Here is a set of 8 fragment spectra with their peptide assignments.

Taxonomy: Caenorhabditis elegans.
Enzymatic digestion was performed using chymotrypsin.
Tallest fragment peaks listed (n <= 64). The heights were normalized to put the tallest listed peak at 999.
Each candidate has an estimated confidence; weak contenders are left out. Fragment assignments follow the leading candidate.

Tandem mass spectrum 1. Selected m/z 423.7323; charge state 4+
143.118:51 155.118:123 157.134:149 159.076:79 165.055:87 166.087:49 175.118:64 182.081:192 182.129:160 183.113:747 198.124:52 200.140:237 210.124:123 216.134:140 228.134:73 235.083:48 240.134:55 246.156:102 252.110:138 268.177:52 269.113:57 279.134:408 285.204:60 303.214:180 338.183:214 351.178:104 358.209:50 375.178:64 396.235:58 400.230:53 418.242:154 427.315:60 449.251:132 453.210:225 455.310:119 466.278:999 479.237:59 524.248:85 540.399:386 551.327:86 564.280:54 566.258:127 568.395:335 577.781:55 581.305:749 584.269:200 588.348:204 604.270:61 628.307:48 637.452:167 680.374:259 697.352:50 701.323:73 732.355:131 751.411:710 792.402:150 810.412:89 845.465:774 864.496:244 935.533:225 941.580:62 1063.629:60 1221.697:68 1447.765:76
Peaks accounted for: 182.08 -> y1 +Y, 338.18 -> y2 +R, 466.28 -> y3 +K, 581.31 -> y4 +D, 680.37 -> y5 +V, 751.41 -> y6 +A, 864.50 -> y7 +I, 935.53 -> y8 +A, 1063.63 -> y9 +K, 1221.70 -> y11 +AS, 228.13 -> b2 +QV, 449.25 -> y3-NH3, 564.28 -> y4-NH3, 1447.77 -> y13-NH3, 210.12 -> b2-H2O, 453.21 -> b4-H2O, 524.25 -> b5-H2O, 810.41 -> b8-H2O, 200.14 -> a2, 159.08 -> internal-AS, 198.12 -> internal-SK-H2O, 216.13 -> internal-SK, 285.20 -> internal-KR, 358.21 -> internal-ASKA, 400.23 -> internal-DKR
Peptide candidates: {"QVQDASKAIAVDKRY": "99%"}
Precursor mass error: -0.1 ppm | Bonds covered: 11 of 14

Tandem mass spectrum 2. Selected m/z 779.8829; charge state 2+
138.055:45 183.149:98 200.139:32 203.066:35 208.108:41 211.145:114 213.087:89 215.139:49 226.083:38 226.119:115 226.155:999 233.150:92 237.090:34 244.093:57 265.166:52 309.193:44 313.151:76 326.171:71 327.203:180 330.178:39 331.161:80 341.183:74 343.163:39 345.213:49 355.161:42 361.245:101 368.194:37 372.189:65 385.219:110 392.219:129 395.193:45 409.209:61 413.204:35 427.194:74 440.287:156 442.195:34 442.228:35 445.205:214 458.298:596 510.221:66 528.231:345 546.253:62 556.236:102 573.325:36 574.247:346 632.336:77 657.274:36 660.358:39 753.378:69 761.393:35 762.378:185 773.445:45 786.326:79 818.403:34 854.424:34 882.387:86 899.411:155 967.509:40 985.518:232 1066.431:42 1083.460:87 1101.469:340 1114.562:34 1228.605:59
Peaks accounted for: 233.15 -> y2 +TL, 361.25 -> y3 +K, 458.30 -> y4 +P, 573.33 -> y5 +D, 660.36 -> y6 +S, 773.45 -> y7 +L, 985.52 -> y9 +PD, 1114.56 -> y10 +E, 1228.61 -> y11 +N, 203.07 -> b2 +SD, 331.16 -> b3 +K, 445.21 -> b4 +N, 574.25 -> b5 +E, 786.33 -> b7 +PD, 899.41 -> b8 +L, 1101.47 -> b10 +SD, 215.14 -> y2-H2O, 440.29 -> y4-H2O, 967.51 -> y9-H2O, 313.15 -> b3-H2O, 427.19 -> b4-H2O, 556.24 -> b5-H2O, 882.39 -> b8-NH3, 1083.46 -> b10-H2O, 546.25 -> a5, 213.09 -> internal-PD, 226.08 -> internal-NE-H2O, 226.16 -> internal-PK, 244.09 -> internal-NE, 309.19 -> internal-PKT-H2O, 326.17 -> internal-PDL, 327.20 -> internal-PKT, 341.18 -> internal-DPK, 372.19 -> internal-KNE, 413.20 -> internal-PDLS, 442.23 -> internal-DPKT, 528.23 -> internal-PDLSD
Peptide candidates: {"SDKNEPDLSDPKTL": "99%"}
Precursor mass error: -0.6 ppm | Bonds covered: 10 of 13 | Protein: Malic enzyme (men-1, Q9U296) | Organism: Caenorhabditis elegans

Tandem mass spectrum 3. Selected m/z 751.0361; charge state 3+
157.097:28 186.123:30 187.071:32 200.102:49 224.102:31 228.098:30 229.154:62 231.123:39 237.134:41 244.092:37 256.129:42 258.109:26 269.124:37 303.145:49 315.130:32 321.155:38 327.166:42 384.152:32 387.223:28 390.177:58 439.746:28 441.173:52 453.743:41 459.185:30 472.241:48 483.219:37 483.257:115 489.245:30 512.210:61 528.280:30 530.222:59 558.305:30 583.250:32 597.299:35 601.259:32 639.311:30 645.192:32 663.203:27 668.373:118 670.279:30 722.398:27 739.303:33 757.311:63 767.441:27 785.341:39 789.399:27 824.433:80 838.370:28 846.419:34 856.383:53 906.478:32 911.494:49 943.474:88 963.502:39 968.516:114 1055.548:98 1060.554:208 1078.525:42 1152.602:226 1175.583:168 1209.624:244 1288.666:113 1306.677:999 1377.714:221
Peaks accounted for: 483.26 -> y4, 668.37 -> y6 +GK, 767.44 -> y7 +V, 911.49 -> y9 +SG, 968.52 -> y10 +G, 1055.55 -> y11 +S, 528.28 -> y11^2+, 1152.60 -> y12 +P, 1209.62 -> y13 +G, 1306.68 -> y14 +P, 1377.71 -> y15 +A, 200.10 -> b3 +AAG, 530.22 -> b7, 601.26 -> b8 +A, 1288.67 -> y14-H2O, 269.12 -> b4-H2O, 512.21 -> b7-H2O, 583.25 -> b8-H2O, 670.28 -> b9-H2O, 757.31 -> b10-H2O, 856.38 -> b11-H2O, 157.10 -> internal-GV, 186.12 -> internal-GK, 187.07 -> internal-GE, 237.13 -> internal-HV, 244.09 -> internal-GGE, 258.11 -> internal-GEA, 315.13 -> internal-GGEA, 483.22 -> internal-PGPSGS
Peptide candidates: {"AAGSGGEASSVAPGPSGSGVGKHVDL": "99%"}
Precursor mass error: -0.5 ppm | Bonds covered: 13 of 25 | Protein: Replication termination factor 2 (tads-1, O02209) | Organism: Caenorhabditis elegans

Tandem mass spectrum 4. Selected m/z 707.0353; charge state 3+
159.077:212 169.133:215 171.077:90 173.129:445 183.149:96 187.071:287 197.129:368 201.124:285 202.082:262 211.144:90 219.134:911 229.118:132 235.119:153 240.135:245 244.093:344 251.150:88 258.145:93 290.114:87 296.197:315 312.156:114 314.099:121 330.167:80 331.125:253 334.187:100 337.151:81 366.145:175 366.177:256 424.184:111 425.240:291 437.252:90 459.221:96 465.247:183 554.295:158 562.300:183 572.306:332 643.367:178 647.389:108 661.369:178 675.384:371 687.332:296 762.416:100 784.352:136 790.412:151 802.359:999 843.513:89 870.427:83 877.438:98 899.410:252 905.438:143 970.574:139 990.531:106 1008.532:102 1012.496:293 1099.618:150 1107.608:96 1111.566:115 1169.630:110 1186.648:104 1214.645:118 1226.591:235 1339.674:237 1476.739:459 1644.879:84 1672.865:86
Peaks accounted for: 219.13 -> y2 +SL, 643.37 -> y6, 1008.53 -> y9 +DIH, 1107.61 -> y10 +V, 202.08 -> b2 +SN, 331.13 -> b3 +E, 459.22 -> b4 +K, 572.31 -> b5 +L, 687.33 -> b6 +D, 802.36 -> b7 +D, 899.41 -> b8 +P, 1012.50 -> b9 +L, 1111.57 -> b10 +V, 1226.59 -> b11 +D, 1339.67 -> b12 +I, 1476.74 -> b13 +H, 1672.87 -> b15 +PV, 201.12 -> y2-H2O, 330.17 -> y3-H2O, 762.42 -> y7-H2O, 990.53 -> y9-H2O, 314.10 -> b3-NH3, 784.35 -> b7-H2O, 169.13 -> internal-PV-CO, 183.15 -> internal-PL-CO, 197.13 -> internal-PV, 211.14 -> internal-PL, 229.12 -> internal-LD, 235.12 -> internal-HP, 240.14 -> internal-EK-H2O, 244.09 -> internal-NE, 251.15 -> internal-IH, 258.15 -> internal-EK, 296.20 -> internal-PVV, 334.19 -> internal-HPV, 366.18 -> internal-DIH, 425.24 -> internal-DPLV, 465.25 -> internal-VDIH, 675.38 -> internal-PLVDIH
Peptide candidates: {"SNEKLDDPLVDIHPVVESL": "99%"}
Precursor mass error: -0.2 ppm | Bonds covered: 14 of 18 | Protein: Sas10 C-terminal domain-containing protein (CELE_T01B7.5, Q22046) | Organism: Caenorhabditis elegans

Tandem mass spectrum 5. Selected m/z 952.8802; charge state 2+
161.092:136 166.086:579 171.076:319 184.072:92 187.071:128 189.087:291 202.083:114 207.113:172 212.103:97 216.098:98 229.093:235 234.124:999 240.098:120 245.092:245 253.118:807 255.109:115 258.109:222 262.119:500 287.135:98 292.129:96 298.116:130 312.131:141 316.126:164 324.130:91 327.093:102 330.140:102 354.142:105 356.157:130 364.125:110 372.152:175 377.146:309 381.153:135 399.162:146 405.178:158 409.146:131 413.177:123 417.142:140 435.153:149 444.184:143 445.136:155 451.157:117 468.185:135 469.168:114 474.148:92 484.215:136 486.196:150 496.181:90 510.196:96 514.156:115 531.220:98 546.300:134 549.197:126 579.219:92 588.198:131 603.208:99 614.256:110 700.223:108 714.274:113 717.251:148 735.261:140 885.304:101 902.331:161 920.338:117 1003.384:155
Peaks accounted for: 166.09 -> y1 +F, 253.12 -> y2 +S, 262.12 -> b2 +NF, 377.15 -> b3 +D, 549.20 -> b5 +GD, 735.26 -> b7 +GE, 920.34 -> b10 +GGA, 245.09 -> b2-NH3, 417.14 -> b4-NH3, 717.25 -> b7-H2O, 902.33 -> b10-H2O, 1003.38 -> b11-H2O, 234.12 -> a2, 161.09 -> internal-TS-CO, 171.08 -> internal-TS-H2O, 184.07 -> internal-NS-H2O, 187.07 -> internal-GE, 189.09 -> internal-TS, 202.08 -> internal-NS, 216.10 -> internal-SGA, 229.09 -> internal-GGN, 287.14 -> internal-GGAT, 316.13 -> internal-GGNS, 435.15 -> internal-FDGD
Peptide candidates: {"NFDGDGEGGATSGAGGNSTSF": "90%"}
Precursor mass error: +0.1 ppm | Bonds covered: 7 of 20 | Protein: Synaptonemal complex protein 4 (syp-4, Q9N5K3) | Organism: Caenorhabditis elegans

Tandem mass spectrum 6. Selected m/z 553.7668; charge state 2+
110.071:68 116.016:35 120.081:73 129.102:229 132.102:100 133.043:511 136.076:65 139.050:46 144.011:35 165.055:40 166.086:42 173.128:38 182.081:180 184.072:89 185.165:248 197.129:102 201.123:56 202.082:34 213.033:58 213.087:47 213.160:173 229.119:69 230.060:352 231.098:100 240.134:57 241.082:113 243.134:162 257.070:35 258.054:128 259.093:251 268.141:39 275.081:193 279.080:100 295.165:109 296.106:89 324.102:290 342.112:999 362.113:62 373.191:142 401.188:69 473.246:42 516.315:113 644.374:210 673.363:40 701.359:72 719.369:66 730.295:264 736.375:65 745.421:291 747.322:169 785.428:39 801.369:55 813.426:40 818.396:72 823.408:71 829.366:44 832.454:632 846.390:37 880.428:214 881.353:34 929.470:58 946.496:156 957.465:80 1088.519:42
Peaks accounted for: 132.10 -> y1 +L, 516.32 -> y4 +RVE, 644.37 -> y5 +Q, 745.42 -> y6 +T, 832.45 -> y7 +S, 946.50 -> y8 +N, 275.08 -> b2 +C(cam)N, 362.11 -> b3 +S, 747.32 -> b6 +TQR, 846.39 -> b7 +V, 243.13 -> y2-H2O, 929.47 -> y8-NH3, 257.07 -> b2-H2O, 258.05 -> b2-NH3, 730.30 -> b6-NH3, 829.37 -> b7-NH3, 133.04 -> a1, 818.40 -> a7, 473.25 -> internal-STQR
Peptide candidates: {"C(cam)NSTQRVEL": "99%"}
Precursor mass error: +0.4 ppm | Bonds covered: 8 of 8 | Protein: ATP-dependent RNA helicase cgh-1 (cgh-1, Q95YF3) | Organism: Caenorhabditis elegans

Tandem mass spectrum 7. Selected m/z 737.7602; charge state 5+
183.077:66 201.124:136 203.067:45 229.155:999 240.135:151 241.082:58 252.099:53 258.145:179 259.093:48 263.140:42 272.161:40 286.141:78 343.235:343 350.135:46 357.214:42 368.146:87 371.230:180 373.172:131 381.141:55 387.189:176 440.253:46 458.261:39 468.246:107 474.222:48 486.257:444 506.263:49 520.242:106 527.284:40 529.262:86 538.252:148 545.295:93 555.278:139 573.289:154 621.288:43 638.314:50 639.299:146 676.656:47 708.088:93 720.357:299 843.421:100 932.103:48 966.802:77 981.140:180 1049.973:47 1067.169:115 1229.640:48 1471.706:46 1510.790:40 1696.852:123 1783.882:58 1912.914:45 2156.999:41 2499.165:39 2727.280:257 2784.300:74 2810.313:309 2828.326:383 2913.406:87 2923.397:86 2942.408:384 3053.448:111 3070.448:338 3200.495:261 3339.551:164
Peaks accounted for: 229.16 -> y2 +PL, 357.21 -> b3 +KDI, 529.26 -> b5 +GD, 843.42 -> b8 +EGK, 1510.79 -> b15, 1696.85 -> b17 +AD, 1783.88 -> b18 +S, 1912.91 -> b19 +E, 638.31 -> b19^3+, 676.66 -> b20^3+ +D, 2157.00 -> b21 +E, 2499.17 -> b24 +ADR, 2727.28 -> b26 +ID, 2828.33 -> b27 +T, 981.14 -> b28^3+ +I, 3070.45 -> b29 +E, 1067.17 -> b30^3+ +E, 2810.31 -> b27-H2O, 2923.40 -> b28-H2O, 3053.45 -> b29-NH3, 3339.55 -> b32-H2O, 203.07 -> internal-DS, 240.14 -> internal-ASV-H2O, 241.08 -> internal-EE-H2O, 258.15 -> internal-ASV, 259.09 -> internal-EE, 286.14 -> internal-DIG, 387.19 -> internal-EASV
Peptide candidates: {"KDIGDEGKPKKAGGEADSEDEADRIDTIEEASVPL": "90%"}
Precursor mass error: -0.1 ppm | Bonds covered: 16 of 34 | Protein: Protein phosphatase ppm-1.G (ppm-1.G, P49595) | Organism: Caenorhabditis elegans

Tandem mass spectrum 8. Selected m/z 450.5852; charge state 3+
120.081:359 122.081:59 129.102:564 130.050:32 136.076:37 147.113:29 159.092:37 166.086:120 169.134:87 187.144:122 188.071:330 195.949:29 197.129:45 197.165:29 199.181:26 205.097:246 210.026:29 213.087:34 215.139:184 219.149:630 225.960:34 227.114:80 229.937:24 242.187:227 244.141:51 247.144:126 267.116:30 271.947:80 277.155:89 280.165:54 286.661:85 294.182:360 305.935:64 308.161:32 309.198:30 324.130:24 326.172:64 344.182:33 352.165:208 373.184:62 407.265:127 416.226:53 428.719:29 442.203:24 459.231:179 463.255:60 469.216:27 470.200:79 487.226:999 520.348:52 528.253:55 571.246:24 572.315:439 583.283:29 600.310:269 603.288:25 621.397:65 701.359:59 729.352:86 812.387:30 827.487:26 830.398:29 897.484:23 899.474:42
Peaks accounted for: 166.09 -> y1 +F, 294.18 -> y2 +K, 407.27 -> y3 +I, 520.35 -> y4 +I, 621.40 -> y5 +T, 244.14 -> b2 +SR, 373.18 -> b3 +E, 487.23 -> b4 +N, 600.31 -> b5 +I, 729.35 -> b6 +E, 830.40 -> b7 +T, 277.16 -> y2-NH3, 227.11 -> b2-NH3, 469.22 -> b4-H2O, 470.20 -> b4-NH3, 583.28 -> b5-NH3, 812.39 -> b7-H2O, 459.23 -> a4, 572.32 -> a5, 701.36 -> a6, 326.17 -> internal-IET-H2O, 344.18 -> internal-IET, 120.08 -> immonium F
Peptide candidates: {"SRENIETIIKF": "99%"}
Precursor mass error: -1.0 ppm | Bonds covered: 9 of 10 | Protein: alanine transaminase (C32F10.8, O01685) | Organism: Caenorhabditis elegans